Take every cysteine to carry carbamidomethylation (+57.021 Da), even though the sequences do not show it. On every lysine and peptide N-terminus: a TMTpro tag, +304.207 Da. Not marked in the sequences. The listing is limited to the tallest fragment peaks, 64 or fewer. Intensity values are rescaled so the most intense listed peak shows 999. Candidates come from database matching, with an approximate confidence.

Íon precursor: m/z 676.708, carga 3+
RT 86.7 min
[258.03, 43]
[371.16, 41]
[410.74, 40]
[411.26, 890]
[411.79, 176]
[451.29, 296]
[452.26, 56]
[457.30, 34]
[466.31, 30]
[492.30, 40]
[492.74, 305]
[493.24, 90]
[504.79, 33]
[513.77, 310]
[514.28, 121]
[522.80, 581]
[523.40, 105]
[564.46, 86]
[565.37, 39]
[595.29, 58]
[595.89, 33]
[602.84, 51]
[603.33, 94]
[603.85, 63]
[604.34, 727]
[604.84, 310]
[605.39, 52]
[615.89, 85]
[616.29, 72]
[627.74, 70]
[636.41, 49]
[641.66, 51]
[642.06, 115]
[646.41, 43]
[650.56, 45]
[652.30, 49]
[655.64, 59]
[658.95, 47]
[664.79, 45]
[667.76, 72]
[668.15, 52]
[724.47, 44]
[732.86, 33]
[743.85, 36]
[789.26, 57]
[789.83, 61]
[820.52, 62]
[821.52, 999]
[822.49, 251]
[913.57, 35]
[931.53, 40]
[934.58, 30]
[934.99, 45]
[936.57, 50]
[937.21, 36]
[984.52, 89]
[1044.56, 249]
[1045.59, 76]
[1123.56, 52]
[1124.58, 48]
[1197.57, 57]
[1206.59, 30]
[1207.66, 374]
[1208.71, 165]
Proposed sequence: AFSYGTLYPCLK (99%)
Monoisotopic mass: 2027.1047 Da
Intensity explained: 69%
Bonds covered: 7 of 11
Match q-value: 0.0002
Identified fragments:
- 821.52: y4
- 411.26: y4++
- 604.34: b8++
- 522.80: b7++
- 1207.66: b8
- 513.77: b7-H2O++
- 492.74: y5++
- 451.29: y1
- 822.49: y4 13C
- 1044.56: b7
- 1208.71: b8 13C
- 523.40: b2
- 984.52: y5
- 564.46: y2
- 1045.59: b7 13C
- 595.29: b8-H2O++
- 452.26: y1 13C
- 724.47: y3
- 931.53: b6
- 565.37: y2 13C
- 457.30: b6-H2O++
- 732.86: b10++
- 466.31: b6++

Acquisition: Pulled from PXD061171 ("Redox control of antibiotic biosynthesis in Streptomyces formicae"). Origin (species): Streptomyces formicae. Recorded for this sample: material: whole-cell biomass; medium: SFM agar; time: 5 days growth. enzyme=trypsin. How were the spectra acquired? On Orbitrap Eclipse, using CID. Expect fragment mass errors of up to 0.5 m/z.